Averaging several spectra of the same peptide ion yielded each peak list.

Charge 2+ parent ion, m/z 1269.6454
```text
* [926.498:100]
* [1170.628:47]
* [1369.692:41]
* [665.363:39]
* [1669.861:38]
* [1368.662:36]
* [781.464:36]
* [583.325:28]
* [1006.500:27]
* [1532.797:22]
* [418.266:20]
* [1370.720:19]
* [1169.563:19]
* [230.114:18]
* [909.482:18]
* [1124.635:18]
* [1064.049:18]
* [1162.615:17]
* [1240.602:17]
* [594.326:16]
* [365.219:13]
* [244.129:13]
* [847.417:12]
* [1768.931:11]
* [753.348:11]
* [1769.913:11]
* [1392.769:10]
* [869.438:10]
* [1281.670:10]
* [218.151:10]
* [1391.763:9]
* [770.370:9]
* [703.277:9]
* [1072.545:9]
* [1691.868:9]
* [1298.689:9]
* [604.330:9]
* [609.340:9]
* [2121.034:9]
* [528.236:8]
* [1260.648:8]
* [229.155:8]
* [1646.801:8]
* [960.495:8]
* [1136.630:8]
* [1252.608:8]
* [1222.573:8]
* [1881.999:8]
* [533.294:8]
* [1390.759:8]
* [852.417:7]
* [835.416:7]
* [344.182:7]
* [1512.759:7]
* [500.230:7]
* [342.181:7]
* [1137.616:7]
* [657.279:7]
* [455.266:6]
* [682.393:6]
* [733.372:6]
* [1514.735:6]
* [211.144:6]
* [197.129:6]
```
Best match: ANENVELVHYAQPLLNEADSLAK [secure]
Molecular formula: C111H176N30O38
Monoisotopic mass: 2537.2762 Da
Intensity explained: 45%
Cleavages seen: 15 of 22
Protein match: Fe(2+) transporter FeoB (feoB, P33650)
Protein positions: 168-190
Residues the ladder does not order: A1-V5, P13-L14, S20-L21, A22-K23
Interpreted peaks: PL internal at 211.14 | y2 at 218.15 | y4 at 418.27 | HYAQ internal at 500.23 | b5 at 528.24 | y5 at 533.29 | y6 at 604.33 | b6 at 657.28 | y7 at 733.37 | b7-NH3 at 753.35 | b7 at 770.37 | y15++ at 835.42 | y8 at 847.42 | b8-NH3 at 852.42 | b8 at 869.44 | y9 at 960.50 | b9 at 1006.50 | b10 at 1169.56 | y11 at 1170.63 | b11-H2O at 1222.57 | b11 at 1240.60 | precursor-H2O++ at 1260.65 | y12-NH3 at 1281.67 | y12 at 1298.69 | b12 at 1368.66 | y14 at 1532.80 | y15 at 1669.86 | b15 at 1691.87 | y16 at 1768.93 | y16 isotope at 1769.91 | y17 at 1882.00 | b19 at 2121.03

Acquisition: The sample was obtained from Escherichia coli. The fragmentation method was HCD.